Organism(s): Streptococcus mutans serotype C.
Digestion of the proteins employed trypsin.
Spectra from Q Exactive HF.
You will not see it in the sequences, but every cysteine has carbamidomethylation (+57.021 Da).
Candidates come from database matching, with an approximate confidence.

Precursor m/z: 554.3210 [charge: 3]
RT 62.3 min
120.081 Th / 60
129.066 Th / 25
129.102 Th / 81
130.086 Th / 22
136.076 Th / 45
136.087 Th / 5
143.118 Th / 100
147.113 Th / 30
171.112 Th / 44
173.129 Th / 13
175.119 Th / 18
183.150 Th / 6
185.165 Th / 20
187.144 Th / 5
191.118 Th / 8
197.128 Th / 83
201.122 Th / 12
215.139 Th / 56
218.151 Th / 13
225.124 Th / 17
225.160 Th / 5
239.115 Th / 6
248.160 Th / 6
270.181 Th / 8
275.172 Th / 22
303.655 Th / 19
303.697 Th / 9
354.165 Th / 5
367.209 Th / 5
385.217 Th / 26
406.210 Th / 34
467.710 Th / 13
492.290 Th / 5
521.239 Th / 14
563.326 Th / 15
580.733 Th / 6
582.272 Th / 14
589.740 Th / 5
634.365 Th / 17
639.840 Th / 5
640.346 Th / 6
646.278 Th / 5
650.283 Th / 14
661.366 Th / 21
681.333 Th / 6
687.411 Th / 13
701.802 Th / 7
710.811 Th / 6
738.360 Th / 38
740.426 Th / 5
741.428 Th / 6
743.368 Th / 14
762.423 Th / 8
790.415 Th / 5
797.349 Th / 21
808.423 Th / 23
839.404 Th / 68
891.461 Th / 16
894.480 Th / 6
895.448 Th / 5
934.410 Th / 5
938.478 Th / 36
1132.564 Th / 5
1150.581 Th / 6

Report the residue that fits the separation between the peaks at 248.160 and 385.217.
The match is histidine (H): gap 137.057, residue mass 137.059.

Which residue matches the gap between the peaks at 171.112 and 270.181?
Observed difference: 99.069. Matching residue: valine (V). Residue mass: 99.068.

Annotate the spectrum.
147.113 → y1
248.160 → y2
385.217 → y3
661.366 → y5
808.423 → y6
1150.581 → y9
639.840 → y10++
171.112 → b2
270.181 → b3
740.426 → b7
129.102 → y1-H2O
130.086 → y1-NH3
367.209 → y3-H2O
790.415 → y6-H2O
1132.564 → y9-H2O
143.118 → a2
120.081 → imm. F
136.076 → imm. Y
640.346 → y10++ 13C

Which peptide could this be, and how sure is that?
GIVIKDNLFYIHTK, probability 0.99